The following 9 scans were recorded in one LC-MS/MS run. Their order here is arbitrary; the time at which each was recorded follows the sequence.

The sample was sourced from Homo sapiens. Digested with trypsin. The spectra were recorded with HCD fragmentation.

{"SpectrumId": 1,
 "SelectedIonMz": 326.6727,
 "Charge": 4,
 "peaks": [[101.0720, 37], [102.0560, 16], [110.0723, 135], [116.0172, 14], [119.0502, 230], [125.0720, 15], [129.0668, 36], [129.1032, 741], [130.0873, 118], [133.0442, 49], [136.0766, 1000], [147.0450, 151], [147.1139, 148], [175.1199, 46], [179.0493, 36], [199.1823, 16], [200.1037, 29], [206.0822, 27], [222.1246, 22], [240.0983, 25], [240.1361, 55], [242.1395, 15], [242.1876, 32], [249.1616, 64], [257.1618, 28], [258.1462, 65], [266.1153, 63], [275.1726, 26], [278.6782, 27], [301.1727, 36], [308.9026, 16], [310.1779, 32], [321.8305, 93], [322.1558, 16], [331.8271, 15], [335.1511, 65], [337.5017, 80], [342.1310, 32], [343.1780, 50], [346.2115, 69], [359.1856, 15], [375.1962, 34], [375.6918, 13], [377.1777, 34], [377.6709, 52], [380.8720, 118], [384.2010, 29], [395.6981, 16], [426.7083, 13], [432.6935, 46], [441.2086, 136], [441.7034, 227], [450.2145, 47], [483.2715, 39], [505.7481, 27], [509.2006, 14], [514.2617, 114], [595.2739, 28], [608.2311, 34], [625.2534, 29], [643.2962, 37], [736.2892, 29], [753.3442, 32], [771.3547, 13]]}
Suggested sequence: YLKQQC(+57.02)HAQK, 99%
Marked peaks: {"147.1139": "y1 +K", "275.1726": "y2 +Q", "346.2115": "y3 +A", "483.2715": "y4 +H", "242.1395": "y4^2", "643.2962": "y5 +C(+57.02)", "322.1558": "y5^2", "771.3547": "y6 +Q", "450.2145": "y7^2 +Q", "514.2617": "y8^2 +K", "343.1780": "y8^3", "380.8720": "y9^3 +L", "129.1032": "y1-H2O", "130.0873": "y1-NH3", "257.1618": "y2-H2O", "258.1462": "y2-NH3", "377.6709": "y6-NH3^2", "441.7034": "y7-NH3^2", "505.7481": "y8-NH3^2", "249.1616": "a2", "200.1037": "internal-AQ", "242.1876": "internal-LK", "101.0720": "immonium Q", "110.0723": "immonium H", "133.0442": "immonium C(cam)", "136.0766": "immonium Y"}
tR = 6.9 min

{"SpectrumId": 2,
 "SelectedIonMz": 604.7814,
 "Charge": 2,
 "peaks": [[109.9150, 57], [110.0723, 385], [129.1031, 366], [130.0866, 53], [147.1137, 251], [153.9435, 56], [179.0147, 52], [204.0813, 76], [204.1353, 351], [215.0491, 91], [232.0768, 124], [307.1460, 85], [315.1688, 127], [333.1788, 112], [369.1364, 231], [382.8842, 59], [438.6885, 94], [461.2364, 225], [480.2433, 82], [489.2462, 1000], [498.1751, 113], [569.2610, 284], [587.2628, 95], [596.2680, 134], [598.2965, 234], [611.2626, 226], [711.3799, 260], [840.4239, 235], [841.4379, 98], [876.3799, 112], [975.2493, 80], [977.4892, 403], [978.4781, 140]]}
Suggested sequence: AC(+57.02)HQ(+0.98)LHQEGK, 99%
Marked peaks: {"147.1137": "y1 +K", "204.1353": "y2 +G", "333.1788": "y3 +E", "461.2364": "y4 +Q", "598.2965": "y5 +H", "711.3799": "y6 +L", "840.4239": "y7 +Q(+0.98)", "977.4892": "y8 +H", "489.2462": "y8^2", "569.2610": "y9^2 +C(+57.02)", "232.0768": "b2 +AC(+57.02)", "369.1364": "b3 +H", "498.1751": "b4 +Q(+0.98)", "611.2626": "b5 +L", "876.3799": "b7 +HQ", "438.6885": "b7^2", "129.1031": "y1-H2O", "130.0866": "y1-NH3", "315.1688": "y3-H2O", "480.2433": "y8-H2O^2", "204.0813": "a2", "596.2680": "p-NH3^2", "110.0723": "immonium H"}
tR = 6.3 min

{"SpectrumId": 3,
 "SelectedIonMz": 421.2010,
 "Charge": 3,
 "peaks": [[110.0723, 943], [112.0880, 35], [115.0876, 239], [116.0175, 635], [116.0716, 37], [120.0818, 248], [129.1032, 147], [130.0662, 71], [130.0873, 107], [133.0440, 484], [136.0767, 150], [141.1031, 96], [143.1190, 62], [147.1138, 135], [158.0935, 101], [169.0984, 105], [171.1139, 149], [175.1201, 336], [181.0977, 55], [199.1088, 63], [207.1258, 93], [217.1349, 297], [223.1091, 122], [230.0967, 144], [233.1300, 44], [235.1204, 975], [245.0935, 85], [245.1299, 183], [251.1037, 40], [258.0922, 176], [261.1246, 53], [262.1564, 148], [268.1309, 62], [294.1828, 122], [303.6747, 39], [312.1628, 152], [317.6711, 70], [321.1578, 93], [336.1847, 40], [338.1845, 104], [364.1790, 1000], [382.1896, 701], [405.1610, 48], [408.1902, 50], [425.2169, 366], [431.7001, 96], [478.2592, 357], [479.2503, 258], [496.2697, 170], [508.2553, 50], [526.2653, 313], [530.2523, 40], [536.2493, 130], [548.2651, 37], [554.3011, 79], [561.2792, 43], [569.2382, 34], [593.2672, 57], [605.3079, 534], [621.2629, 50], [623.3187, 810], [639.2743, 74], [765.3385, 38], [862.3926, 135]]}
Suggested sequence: HPFPC(+57.02)PTSYR, 99%
Marked peaks: {"175.1201": "y1 +R", "338.1845": "y2 +Y", "425.2169": "y3 +S", "526.2653": "y4 +T", "623.3187": "y5 +P", "312.1628": "y5^2", "235.1204": "b2 +HP", "382.1896": "b3 +F", "639.2743": "b5 +PC(+57.02)", "158.0935": "y1-NH3", "321.1578": "y2-NH3", "408.1902": "y3-NH3", "508.2553": "y4-H2O", "605.3079": "y5-H2O", "765.3385": "y6-H2O", "862.3926": "y7-H2O", "431.7001": "y7-H2O^2", "364.1790": "b3-H2O", "621.2629": "b5-H2O", "207.1258": "a2", "171.1139": "internal-PT-CO", "181.0977": "internal-PT-H2O", "199.1088": "internal-PT", "217.1349": "internal-PF-CO", "223.1091": "internal-SY-CO", "230.0967": "internal-PC(+57.02)-CO", "245.1299": "internal-PF", "251.1037": "internal-SY", "258.0922": "internal-PC(+57.02)", "405.1610": "internal-FPC(+57.02)", "110.0723": "immonium H", "112.0880": "immonium R-NH3", "120.0818": "immonium F", "133.0440": "immonium C(cam)", "136.0767": "immonium Y"}
tR = 49.4 min

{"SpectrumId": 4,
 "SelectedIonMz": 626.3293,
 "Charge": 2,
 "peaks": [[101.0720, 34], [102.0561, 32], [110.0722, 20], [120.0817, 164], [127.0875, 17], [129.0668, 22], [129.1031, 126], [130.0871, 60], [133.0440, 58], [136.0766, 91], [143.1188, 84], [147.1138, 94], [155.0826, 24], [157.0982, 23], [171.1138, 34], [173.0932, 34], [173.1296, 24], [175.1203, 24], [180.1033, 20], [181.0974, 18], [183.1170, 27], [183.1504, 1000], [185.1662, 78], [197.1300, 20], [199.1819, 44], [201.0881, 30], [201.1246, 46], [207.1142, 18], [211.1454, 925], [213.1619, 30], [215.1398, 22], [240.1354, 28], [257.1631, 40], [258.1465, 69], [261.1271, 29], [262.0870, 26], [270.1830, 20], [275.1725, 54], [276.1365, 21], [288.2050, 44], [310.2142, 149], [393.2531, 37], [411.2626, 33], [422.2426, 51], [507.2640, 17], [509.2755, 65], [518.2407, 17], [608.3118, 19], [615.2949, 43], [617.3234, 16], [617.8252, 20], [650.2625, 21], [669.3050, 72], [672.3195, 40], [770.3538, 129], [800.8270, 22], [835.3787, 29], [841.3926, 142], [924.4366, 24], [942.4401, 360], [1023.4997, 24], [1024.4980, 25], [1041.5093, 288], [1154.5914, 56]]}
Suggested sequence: PLVTATC(+57.02)SFQK, 99%
Marked peaks: {"147.1138": "y1 +K", "275.1725": "y2 +Q", "422.2426": "y3 +F", "509.2755": "y4 +S", "669.3050": "y5 +C(+57.02)", "770.3538": "y6 +T", "841.3926": "y7 +A", "942.4401": "y8 +T", "1041.5093": "y9 +V", "1154.5914": "y10 +L", "211.1454": "b2 +PL", "310.2142": "b3 +V", "411.2626": "b4 +T", "129.1031": "y1-H2O", "130.0871": "y1-NH3", "257.1631": "y2-H2O", "258.1465": "y2-NH3", "924.4366": "y8-H2O", "1023.4997": "y9-H2O", "393.2531": "b4-H2O", "183.1504": "a2", "617.3234": "p-H2O^2", "155.0826": "internal-TA-H2O", "173.0932": "internal-TA", "173.1296": "internal-VT-CO", "185.1662": "internal-LV-CO", "201.1246": "internal-VT", "213.1619": "internal-LV", "262.0870": "internal-TC(+57.02)", "276.1365": "internal-FQ", "101.0720": "immonium Q", "120.0817": "immonium F", "133.0440": "immonium C(cam)", "617.8252": "p-H2O^2 iso1", "1024.4980": "y9-H2O iso1"}
tR = 66.6 min

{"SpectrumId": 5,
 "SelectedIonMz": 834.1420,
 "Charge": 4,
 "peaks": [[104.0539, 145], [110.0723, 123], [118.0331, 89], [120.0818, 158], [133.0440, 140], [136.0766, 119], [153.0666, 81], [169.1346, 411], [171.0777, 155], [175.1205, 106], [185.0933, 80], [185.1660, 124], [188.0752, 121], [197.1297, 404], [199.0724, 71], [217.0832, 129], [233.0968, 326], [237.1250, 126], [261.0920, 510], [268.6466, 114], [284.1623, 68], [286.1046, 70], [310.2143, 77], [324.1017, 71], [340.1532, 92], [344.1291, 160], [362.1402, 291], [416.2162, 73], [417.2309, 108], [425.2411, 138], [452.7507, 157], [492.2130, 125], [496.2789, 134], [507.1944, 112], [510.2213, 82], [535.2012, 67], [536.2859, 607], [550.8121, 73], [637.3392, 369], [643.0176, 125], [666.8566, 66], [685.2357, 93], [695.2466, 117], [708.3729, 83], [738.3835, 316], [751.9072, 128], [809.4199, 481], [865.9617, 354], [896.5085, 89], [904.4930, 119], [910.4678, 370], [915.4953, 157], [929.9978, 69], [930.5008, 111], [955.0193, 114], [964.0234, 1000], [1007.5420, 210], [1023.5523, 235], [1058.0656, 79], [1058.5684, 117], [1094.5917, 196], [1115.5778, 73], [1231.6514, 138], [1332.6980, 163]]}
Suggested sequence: METYC(+57.02)SSGSTDTSPVIDAVTHALTATTPYTR, 99%
Marked peaks: {"175.1205": "y1 +R", "536.2859": "y4 +PYT", "268.6466": "y4^2", "637.3392": "y5 +T", "738.3835": "y6 +T", "809.4199": "y7 +A", "910.4678": "y8 +T", "1023.5523": "y9 +L", "1094.5917": "y10 +A", "1231.6514": "y11 +H", "1332.6980": "y12 +T", "666.8566": "y12^2", "751.9072": "y14^2 +AV", "865.9617": "y16^2 +ID", "915.4953": "y17^2 +V", "964.0234": "y18^2 +P", "643.0176": "y18^3", "1007.5420": "y19^2 +S", "1058.0656": "y20^2 +T", "1115.5778": "y21^2 +D", "261.0920": "b2 +ME", "362.1402": "b3 +T", "685.2357": "b5 +YC(+57.02)", "955.0193": "y18-H2O^2", "344.1291": "b3-H2O", "507.1944": "b4-H2O", "233.0968": "a2", "169.1346": "internal-PV-CO", "185.0933": "internal-SP", "197.1297": "internal-PV", "199.0724": "internal-TD-H2O", "217.0832": "internal-TD", "284.1623": "internal-SPV", "310.2143": "internal-PVI", "324.1017": "internal-YC(+57.02)", "425.2411": "internal-PVID", "496.2789": "internal-PVIDA", "104.0539": "immonium M", "110.0723": "immonium H", "133.0440": "immonium C(cam)", "136.0766": "immonium Y", "1058.5684": "y20^2 iso1"}
tR = 207.7 min

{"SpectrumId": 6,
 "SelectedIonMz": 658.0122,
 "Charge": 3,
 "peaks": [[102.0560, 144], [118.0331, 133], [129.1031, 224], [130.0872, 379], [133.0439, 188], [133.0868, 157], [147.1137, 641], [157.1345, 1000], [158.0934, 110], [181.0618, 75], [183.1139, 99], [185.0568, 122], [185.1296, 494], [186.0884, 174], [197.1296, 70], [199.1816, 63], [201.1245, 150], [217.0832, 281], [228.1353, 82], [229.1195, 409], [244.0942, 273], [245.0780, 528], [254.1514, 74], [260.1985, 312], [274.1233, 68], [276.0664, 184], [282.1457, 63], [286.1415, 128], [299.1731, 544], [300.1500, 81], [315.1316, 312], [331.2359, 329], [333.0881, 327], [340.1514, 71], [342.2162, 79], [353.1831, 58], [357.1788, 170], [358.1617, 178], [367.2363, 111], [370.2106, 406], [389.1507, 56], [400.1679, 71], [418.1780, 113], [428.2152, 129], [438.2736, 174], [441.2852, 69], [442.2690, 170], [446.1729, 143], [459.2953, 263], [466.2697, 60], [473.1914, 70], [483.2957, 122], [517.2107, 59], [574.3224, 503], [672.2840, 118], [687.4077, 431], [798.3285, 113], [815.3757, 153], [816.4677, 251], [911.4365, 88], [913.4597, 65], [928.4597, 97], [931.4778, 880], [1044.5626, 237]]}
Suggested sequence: ALNALC(+57.02)DGLIDELN(+0.98)QALK, 99%
Marked peaks: {"147.1137": "y1 +K", "260.1985": "y2 +L", "331.2359": "y3 +A", "459.2953": "y4 +Q", "574.3224": "y5 +N(+0.98)", "687.4077": "y6 +L", "931.4778": "y8 +DE", "1044.5626": "y9 +I", "185.1296": "b2 +AL", "299.1731": "b3 +N", "370.2106": "b4 +A", "483.2957": "b5 +L", "815.3757": "b8 +C(+57.02)DG", "928.4597": "b9 +L", "129.1031": "y1-H2O", "130.0872": "y1-NH3", "441.2852": "y4-H2O", "442.2690": "y4-NH3", "913.4597": "y8-H2O", "282.1457": "b3-NH3", "353.1831": "b4-NH3", "466.2697": "b5-NH3", "911.4365": "b9-NH3", "157.1345": "a2", "342.2162": "a4", "158.0934": "internal-NA-CO", "186.0884": "internal-NA", "201.1245": "internal-ID-CO", "217.0832": "internal-DE-CO", "228.1353": "internal-LN", "229.1195": "internal-ID", "244.0942": "internal-N(+0.98)Q", "245.0780": "internal-DE", "274.1233": "internal-LC(+57.02)", "276.0664": "internal-C(+57.02)D", "286.1415": "internal-DGL", "315.1316": "internal-N(+0.98)QA", "333.0881": "internal-C(+57.02)DG", "340.1514": "internal-IDE-H2O", "357.1788": "internal-LN(+0.98)Q", "358.1617": "internal-IDE", "389.1507": "internal-LC(+57.02)D", "428.2152": "internal-LN(+0.98)QA", "446.1729": "internal-LC(+57.02)DG", "473.1914": "internal-DELN(+0.98)", "102.0560": "immonium E", "133.0439": "immonium C(cam)"}
tR = 209.5 min

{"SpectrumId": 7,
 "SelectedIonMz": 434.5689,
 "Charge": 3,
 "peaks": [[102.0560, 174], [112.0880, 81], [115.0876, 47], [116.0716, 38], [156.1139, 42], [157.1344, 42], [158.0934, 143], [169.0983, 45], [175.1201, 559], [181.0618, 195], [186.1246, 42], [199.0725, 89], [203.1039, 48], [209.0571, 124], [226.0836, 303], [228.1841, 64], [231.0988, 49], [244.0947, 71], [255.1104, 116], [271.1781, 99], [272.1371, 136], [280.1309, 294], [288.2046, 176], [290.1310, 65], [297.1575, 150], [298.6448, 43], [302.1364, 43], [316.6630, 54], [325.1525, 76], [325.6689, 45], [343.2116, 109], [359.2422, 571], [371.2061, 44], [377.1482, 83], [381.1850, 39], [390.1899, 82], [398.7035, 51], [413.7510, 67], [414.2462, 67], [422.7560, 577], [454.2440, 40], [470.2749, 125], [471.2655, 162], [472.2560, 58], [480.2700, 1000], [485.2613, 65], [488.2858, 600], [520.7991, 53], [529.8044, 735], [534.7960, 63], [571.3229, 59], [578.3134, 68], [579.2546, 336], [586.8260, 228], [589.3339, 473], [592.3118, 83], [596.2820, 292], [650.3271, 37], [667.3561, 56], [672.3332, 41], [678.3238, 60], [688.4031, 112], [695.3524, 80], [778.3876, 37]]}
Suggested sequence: ENVDRVTEALR, 99%
Marked peaks: {"175.1201": "y1 +R", "288.2046": "y2 +L", "359.2422": "y3 +A", "488.2858": "y4 +E", "589.3339": "y5 +T", "688.4031": "y6 +V", "422.7560": "y7^2 +R", "480.2700": "y8^2 +D", "529.8044": "y9^2 +V", "586.8260": "y10^2 +N", "244.0947": "b2 +EN", "158.0934": "y1-NH3", "271.1781": "y2-NH3", "470.2749": "y4-H2O", "571.3229": "y5-H2O", "413.7510": "y7-H2O^2", "414.2462": "y7-NH3^2", "520.7991": "y9-H2O^2", "578.3134": "y10-NH3^2", "226.0836": "b2-H2O", "325.1525": "b3-H2O", "596.2820": "b5-H2O", "298.6448": "b5-H2O^2", "695.3524": "b6-H2O", "398.7035": "b7-H2O^2", "102.0560": "a1", "203.1039": "internal-TE-CO", "231.0988": "internal-TE", "272.1371": "internal-DR", "302.1364": "internal-TEA", "371.2061": "internal-VDR", "472.2560": "internal-DRVT", "112.0880": "immonium R-NH3"}
tR = 56.1 min

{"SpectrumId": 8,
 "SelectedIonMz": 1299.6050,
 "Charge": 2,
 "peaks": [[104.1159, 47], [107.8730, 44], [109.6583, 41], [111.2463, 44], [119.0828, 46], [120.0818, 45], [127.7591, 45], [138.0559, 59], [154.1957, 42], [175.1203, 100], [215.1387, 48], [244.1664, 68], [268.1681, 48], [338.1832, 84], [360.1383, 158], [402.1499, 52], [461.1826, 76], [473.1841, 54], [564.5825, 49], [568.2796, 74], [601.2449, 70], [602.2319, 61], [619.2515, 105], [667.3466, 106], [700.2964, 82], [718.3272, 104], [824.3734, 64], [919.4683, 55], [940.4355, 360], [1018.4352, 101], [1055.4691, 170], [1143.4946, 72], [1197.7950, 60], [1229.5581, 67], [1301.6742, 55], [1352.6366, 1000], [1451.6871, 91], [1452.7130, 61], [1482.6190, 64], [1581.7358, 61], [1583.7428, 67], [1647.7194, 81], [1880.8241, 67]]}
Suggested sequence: SATC(+57.02)AQVNWEVPLSN(+0.98)GTDVTEYR, 99%
Marked peaks: {"175.1203": "y1 +R", "338.1832": "y2 +Y", "568.2796": "y4 +TE", "667.3466": "y5 +V", "940.4355": "y8 +GTD", "1055.4691": "y9 +N(+0.98)", "1352.6366": "y12 +PLS", "1451.6871": "y13 +V", "619.2515": "b6", "718.3272": "b7 +V", "1018.4352": "b9 +NW", "402.1499": "b4-H2O", "473.1841": "b5-H2O", "601.2449": "b6-H2O", "602.2319": "b6-NH3", "700.2964": "b7-H2O", "461.1826": "internal-TC(+57.02)AQ"}
tR = 155.4 min

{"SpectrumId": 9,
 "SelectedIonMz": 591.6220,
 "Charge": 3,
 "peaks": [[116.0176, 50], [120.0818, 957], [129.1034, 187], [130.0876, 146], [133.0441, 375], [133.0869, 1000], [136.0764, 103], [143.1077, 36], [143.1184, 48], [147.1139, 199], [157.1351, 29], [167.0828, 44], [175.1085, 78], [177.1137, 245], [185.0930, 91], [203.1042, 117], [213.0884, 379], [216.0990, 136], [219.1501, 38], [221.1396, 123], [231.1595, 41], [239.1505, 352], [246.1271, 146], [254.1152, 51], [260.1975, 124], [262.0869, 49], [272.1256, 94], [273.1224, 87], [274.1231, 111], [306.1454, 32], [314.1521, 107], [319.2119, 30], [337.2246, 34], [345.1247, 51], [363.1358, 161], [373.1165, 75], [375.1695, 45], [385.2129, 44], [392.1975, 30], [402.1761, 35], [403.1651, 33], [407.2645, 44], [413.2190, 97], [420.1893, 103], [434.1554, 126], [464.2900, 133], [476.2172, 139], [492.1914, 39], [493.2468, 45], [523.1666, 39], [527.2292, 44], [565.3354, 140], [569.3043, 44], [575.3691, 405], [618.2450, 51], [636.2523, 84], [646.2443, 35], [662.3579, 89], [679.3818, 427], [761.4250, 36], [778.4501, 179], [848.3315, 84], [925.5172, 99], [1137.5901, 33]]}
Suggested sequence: TTC(+57.02)LC(+57.02)PN(+0.98)FVNTGFIK, 99%
Marked peaks: {"147.1139": "y1 +K", "260.1975": "y2 +I", "407.2645": "y3 +F", "464.2900": "y4 +G", "565.3354": "y5 +T", "679.3818": "y6 +N", "778.4501": "y7 +V", "925.5172": "y8 +F", "1137.5901": "y10 +PN(+0.98)", "569.3043": "y10^2", "203.1042": "b2 +TT", "363.1358": "b3 +C(+57.02)", "476.2172": "b4 +L", "636.2523": "b5 +C(+57.02)", "848.3315": "b7 +PN(+0.98)", "129.1034": "y1-H2O", "130.0876": "y1-NH3", "662.3579": "y6-NH3", "761.4250": "y7-NH3", "185.0930": "b2-H2O", "345.1247": "b3-H2O", "618.2450": "b5-H2O", "175.1085": "a2", "213.0884": "internal-PN(+0.98)", "216.0990": "internal-NT", "246.1271": "internal-C(+57.02)L-CO", "262.0869": "internal-TC(+57.02)", "273.1224": "internal-NTG", "274.1231": "internal-C(+57.02)L", "306.1454": "internal-TGF", "373.1165": "internal-C(+57.02)PN(+0.98)", "375.1695": "internal-TC(+57.02)L", "420.1893": "internal-NTGF", "434.1554": "internal-C(+57.02)LC(+57.02)", "120.0818": "immonium F", "133.0441": "immonium C(cam)"}
tR = 156.1 min